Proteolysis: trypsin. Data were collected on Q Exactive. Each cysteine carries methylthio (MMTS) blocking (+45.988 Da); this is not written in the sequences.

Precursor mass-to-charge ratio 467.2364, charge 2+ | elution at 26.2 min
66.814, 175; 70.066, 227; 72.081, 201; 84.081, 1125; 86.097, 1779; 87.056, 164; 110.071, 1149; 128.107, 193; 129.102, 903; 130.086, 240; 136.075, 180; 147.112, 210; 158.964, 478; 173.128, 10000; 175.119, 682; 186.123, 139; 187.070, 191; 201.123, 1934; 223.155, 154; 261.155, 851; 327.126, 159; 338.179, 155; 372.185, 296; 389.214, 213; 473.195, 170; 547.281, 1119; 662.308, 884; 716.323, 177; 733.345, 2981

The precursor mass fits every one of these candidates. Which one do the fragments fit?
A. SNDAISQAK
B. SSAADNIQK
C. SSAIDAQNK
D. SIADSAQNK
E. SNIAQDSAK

SIADSAQNK, choice D.

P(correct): 99%
Marked peaks:
147.112 y1
261.155 y2
389.214 y3
547.281 y5
662.308 y6
733.345 y7
201.123 b2
129.102 y1-H2O
130.086 y1-NH3
372.185 y3-NH3
716.323 y7-NH3
173.128 a2
187.070 internal-AD
84.081 imm K-NH3
86.097 imm L/I
87.056 imm N